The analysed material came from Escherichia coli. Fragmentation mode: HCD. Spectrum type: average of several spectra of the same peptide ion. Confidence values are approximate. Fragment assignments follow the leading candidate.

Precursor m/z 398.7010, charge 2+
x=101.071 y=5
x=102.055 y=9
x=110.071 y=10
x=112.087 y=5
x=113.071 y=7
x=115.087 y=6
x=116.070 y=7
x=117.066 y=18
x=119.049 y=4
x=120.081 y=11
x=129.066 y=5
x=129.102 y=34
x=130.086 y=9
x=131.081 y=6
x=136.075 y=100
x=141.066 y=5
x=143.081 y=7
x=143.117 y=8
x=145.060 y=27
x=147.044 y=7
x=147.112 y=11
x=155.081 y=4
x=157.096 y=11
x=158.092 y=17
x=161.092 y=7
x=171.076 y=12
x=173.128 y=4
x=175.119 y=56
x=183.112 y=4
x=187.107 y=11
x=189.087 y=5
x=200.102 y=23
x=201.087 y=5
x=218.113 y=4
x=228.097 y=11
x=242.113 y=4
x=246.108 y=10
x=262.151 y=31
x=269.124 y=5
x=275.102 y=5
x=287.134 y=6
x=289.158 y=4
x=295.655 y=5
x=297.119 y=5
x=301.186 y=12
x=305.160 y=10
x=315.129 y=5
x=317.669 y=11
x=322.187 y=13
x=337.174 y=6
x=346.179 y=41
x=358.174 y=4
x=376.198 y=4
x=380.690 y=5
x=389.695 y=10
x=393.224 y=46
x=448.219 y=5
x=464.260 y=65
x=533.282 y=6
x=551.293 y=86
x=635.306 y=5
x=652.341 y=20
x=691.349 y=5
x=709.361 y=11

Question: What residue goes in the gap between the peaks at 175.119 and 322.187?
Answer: Gap: 147.068 | Match: phenylalanine (F) | Residue mass: 147.068

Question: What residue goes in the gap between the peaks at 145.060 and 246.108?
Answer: A residue mass of 101.048, that of threonine (T), matches the observed gap of 101.048.

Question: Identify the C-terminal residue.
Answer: Arginine (R)

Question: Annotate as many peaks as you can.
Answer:
y1 175.12
y2 322.19
y3 393.22
y4 464.26
y5 551.29
y6 652.34
y7 709.36
b2 145.06
b3 246.11
y1-NH3 158.09
y2-NH3 305.16
y3-NH3 376.20
y5-H2O 533.28
y6-H2O(2+) 317.67
y7-H2O 691.35
y7-H2O(2+) 346.18
b3-H2O 228.10
b4-H2O 315.13
a2 117.07
a3 218.11
prec-H2O(2+) 389.70
internal AA-CO 115.09
internal AA 143.08
internal TS-CO 161.09
internal TS-H2O 171.08
internal TS 189.09
imm. R-NH3 112.09
imm. F 120.08

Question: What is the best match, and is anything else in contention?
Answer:
- SGTSAAFR	99%

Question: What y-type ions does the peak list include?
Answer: y1, y2, y3, y4, y5, y6 and y7.

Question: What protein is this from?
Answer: HTH-type transcriptional repressor FabR (fabR, P0ACU5), residues 133 to 140.

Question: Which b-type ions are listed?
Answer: b2 and b3.